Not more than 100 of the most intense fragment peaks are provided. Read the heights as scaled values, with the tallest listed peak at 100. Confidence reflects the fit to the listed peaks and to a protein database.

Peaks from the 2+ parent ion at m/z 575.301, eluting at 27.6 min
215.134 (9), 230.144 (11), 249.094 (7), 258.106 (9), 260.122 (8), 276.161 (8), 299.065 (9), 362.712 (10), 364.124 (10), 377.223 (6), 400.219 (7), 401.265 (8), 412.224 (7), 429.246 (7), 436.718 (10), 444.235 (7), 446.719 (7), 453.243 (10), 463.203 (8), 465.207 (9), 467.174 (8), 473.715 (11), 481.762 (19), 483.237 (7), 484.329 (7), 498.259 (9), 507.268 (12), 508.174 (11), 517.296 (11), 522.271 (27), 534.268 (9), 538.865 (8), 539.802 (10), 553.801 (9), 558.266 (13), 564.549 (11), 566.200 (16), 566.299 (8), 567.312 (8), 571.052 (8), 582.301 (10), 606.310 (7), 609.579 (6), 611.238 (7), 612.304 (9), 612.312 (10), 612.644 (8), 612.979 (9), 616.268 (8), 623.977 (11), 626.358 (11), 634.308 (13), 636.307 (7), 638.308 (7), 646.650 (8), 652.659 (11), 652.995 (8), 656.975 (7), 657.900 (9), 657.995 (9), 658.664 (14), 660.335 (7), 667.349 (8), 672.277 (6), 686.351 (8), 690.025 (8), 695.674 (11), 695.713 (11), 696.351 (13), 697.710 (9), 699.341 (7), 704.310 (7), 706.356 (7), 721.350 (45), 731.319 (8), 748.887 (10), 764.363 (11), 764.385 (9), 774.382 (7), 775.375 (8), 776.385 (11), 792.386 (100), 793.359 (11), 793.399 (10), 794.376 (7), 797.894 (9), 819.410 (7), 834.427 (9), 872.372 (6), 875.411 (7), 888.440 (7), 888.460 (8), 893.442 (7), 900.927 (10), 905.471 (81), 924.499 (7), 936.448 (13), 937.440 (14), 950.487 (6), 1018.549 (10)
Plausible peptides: {"MLIASEQTTR": "99%"}
Mods: none
Molecular formula: C47H84N14O17S
Monoisotopic mass: 1148.5860 Da
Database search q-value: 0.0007
Marked peaks:
y2	276.16
b4	429.25
y8-H2O++	444.24
y8++	453.24
precursor-H2O++	566.30
y5	634.31
y6-NH3	704.31
y6	721.35
y7-H2O	774.38
y7	792.39
y8-NH3	888.44
y8	905.47
y9	1018.55

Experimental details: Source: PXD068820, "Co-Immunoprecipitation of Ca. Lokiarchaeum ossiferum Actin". The specimen is from Candidatus Lokiarchaeum ossiferum. Mild formaldehyde crosslinking, detergent lysis, anti-Lokiactin or IgG magnetic-bead IP; on-bead LysC/trypsin digestion, C18 StageTips; nanoLC (Aurora C18, 60 min gradient) on timsTOF HT in DDA-PASEF mode; FragPipe label-free quantification. Experimental condition: material: formaldehyde-crosslinked cell lysate; treatment: IgG beads (control); extract: immunoprecipitation, on-bead digest. The proteins were cleaved with trypsin. The peptides were measured on timsTOF HT.